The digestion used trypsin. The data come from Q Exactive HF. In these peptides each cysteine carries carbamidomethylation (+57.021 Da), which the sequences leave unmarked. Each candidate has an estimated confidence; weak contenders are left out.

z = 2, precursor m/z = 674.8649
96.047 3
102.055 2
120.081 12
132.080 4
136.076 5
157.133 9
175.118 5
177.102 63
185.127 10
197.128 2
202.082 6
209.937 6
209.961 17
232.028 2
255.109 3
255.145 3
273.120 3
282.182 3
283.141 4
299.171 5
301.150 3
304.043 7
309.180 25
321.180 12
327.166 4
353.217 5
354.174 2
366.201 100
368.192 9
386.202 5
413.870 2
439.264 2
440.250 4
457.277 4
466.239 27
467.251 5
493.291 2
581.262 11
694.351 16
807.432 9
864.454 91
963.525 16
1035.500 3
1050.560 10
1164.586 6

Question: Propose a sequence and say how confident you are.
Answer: LANSVGLIDAGYR (99%)

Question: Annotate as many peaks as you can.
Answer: 175.118 is y1+, 466.239 is y4+, 581.262 is y5+, 694.351 is y6+, 807.432 is y7+, 864.454 is y8+, 963.525 is y9+, 1050.560 is y10+, 1164.586 is y11+, 185.127 is b2+, 299.171 is b3+, 386.202 is b4+, 368.192 is b4-H2O+, 157.133 is a2+, 202.082 is int(NS), 255.109 is int(ANS-H2O), 273.120 is int(ANS), 283.141 is int(NSV-H2O), 301.150 is int(NSV), 136.076 is immonium Y

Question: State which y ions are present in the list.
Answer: y1, y4, y5, y6, y7, y8, y9, y10 and y11.

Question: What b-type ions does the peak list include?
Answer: b2, b3 and b4.

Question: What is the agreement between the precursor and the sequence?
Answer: The calculated m/z is 674.8646, so the error is +0.4 ppm.

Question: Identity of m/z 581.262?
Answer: The identity of the m/z 581.262 peak is y5+: the last 5 residues (DAGYR), charge 1+.